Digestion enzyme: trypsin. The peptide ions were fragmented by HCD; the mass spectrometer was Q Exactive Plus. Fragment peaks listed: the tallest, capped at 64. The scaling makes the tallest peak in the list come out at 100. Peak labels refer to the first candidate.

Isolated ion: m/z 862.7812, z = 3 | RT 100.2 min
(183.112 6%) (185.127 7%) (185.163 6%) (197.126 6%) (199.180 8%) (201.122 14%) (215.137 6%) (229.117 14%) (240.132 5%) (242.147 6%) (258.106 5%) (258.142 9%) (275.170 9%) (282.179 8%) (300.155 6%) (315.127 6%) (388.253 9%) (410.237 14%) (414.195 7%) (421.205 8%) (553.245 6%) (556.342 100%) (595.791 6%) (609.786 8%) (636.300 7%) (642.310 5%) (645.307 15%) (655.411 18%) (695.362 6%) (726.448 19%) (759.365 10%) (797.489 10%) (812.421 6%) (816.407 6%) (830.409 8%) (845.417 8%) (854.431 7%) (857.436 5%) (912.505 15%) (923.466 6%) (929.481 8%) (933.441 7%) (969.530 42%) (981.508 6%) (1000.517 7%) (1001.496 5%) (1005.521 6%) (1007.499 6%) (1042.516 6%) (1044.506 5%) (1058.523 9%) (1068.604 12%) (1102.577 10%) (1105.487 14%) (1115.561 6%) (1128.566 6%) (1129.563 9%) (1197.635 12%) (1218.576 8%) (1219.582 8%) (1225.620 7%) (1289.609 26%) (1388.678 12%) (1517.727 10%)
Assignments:
275.17 → y2
388.25 → y3
556.34 → y5
655.41 → y6
726.45 → y7
797.49 → y8
912.51 → y9
969.53 → y10
1068.60 → y11
1197.64 → y12
933.44 → b9
1105.49 → b11
553.25 → b11++
1218.58 → b12
609.79 → b12++
1289.61 → b13
645.31 → b13++
1388.68 → b14
1517.73 → b15
759.37 → b15++
258.14 → y2-NH3
642.31 → b7-CH4SO
636.30 → b13-H2O++
185.13 → internal LA
197.13 → internal VP
201.12 → internal DL-CO
229.12 → internal DL
242.15 → internal LQ
258.11 → internal DAA
282.18 → internal PAL
300.16 → internal DLA
315.13 → internal GDAA
410.24 → internal PALQ
1219.58 → b12 iso1
Peptide call: SSDGIM(+15.99)VARGDLAVEVGDAAVPALQK picked at isotope +1
Confidence in the match: 0.99
Molecular formula: C109H185N31O39S | Observed mass: 2585.322 Da (M+1 peak) | Order taken from the database: S1-R9, G10-D11, P22-A23, Q25-K26